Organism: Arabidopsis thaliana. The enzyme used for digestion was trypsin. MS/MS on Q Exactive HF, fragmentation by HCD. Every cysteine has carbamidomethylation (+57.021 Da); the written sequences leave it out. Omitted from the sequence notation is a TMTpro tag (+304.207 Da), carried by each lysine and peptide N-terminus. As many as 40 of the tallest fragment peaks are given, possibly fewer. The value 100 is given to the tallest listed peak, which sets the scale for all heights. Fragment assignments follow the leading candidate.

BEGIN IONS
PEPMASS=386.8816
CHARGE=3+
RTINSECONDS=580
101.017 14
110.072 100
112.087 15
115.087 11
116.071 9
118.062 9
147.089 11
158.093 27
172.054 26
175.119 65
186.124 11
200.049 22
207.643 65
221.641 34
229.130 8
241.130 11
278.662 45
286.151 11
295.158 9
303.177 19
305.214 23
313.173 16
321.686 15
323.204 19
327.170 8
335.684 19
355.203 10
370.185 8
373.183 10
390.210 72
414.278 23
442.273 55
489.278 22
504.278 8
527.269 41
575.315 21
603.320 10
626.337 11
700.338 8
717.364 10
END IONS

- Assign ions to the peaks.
  175.119: y1 +R | 303.177: y3 +GA | 390.210: y4 +S | 489.278: y5 +V | 603.320: y6 +N | 717.364: y7 +N | 442.273: b1 +H | 221.641: b1²⁺ | 278.662: b2²⁺ +N | 335.684: b3²⁺ +N | 158.093: y1-NH3 | 229.130: y2-NH3 | 286.151: y3-NH3 | 373.183: y4-NH3 | 700.338: y7-NH3 | 327.170: b3-NH3²⁺ | 414.278: a1 | 110.072: imm H | 112.087: imm R-NH3 | 305.214: intact tag

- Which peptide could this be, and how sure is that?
  HNNVSGAR [0.99]

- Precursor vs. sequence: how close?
  Calculation gives m/z 386.8815, hence an error of +0.3 ppm.

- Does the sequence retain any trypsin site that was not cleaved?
  It has none.

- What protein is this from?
  Pentatricopeptide repeat-containing protein At4g31850, chloroplastic (PGR3, Q9SZ52), residues 762 to 769.